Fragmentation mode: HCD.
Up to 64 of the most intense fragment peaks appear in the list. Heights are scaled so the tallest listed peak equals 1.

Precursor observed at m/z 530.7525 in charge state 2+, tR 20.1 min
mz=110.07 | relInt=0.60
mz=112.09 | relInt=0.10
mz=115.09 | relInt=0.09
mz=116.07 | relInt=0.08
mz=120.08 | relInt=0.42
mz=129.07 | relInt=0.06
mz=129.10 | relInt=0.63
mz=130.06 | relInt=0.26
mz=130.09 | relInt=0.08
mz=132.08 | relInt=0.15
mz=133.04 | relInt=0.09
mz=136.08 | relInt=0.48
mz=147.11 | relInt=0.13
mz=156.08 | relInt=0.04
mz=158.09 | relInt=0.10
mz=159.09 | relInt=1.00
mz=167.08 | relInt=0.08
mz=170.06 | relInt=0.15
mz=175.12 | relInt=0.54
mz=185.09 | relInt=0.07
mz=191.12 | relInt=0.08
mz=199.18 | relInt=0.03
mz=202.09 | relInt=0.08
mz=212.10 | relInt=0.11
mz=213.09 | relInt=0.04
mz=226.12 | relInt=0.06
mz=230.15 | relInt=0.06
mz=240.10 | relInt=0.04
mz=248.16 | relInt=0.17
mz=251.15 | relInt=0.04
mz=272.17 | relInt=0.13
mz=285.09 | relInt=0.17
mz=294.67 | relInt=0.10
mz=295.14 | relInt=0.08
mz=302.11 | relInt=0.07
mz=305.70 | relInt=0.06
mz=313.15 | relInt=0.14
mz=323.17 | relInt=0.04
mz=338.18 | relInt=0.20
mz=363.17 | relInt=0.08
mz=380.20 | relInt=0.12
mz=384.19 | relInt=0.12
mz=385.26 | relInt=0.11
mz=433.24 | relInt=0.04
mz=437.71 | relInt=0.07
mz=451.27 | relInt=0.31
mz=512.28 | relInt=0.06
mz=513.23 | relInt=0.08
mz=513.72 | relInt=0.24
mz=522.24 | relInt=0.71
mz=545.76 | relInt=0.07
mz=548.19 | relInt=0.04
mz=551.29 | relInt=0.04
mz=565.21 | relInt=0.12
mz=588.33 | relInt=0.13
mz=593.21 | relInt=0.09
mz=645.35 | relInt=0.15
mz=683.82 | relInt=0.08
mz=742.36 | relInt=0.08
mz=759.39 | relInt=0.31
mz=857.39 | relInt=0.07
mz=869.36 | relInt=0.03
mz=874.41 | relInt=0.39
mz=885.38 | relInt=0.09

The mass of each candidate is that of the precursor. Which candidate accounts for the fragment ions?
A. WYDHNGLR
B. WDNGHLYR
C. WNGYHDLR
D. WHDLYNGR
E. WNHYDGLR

Best fit: B
Matched fragment ions of the b and y series: 3 for A, 12 for B, 3 for C, 3 for D and 3 for E.

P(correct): 0.99
Assignments:
175.12: y1 +R
338.18: y2 +Y
451.27: y3 +L
588.33: y4 +H
294.67: y4 2+
645.35: y5 +G
323.17: y5 2+
759.39: y6 +N
380.20: y6 2+
874.41: y7 +D
437.71: y7 2+
302.11: b2 +WD
158.09: y1-NH3
742.36: y6-NH3
857.39: y7-NH3
593.21: b5-NH3
869.36: b7-NH3
522.24: parent-NH3 2+
251.15: internal-HL
110.07: H immonium
112.09: R-NH3 immonium
136.08: Y immonium
159.09: W immonium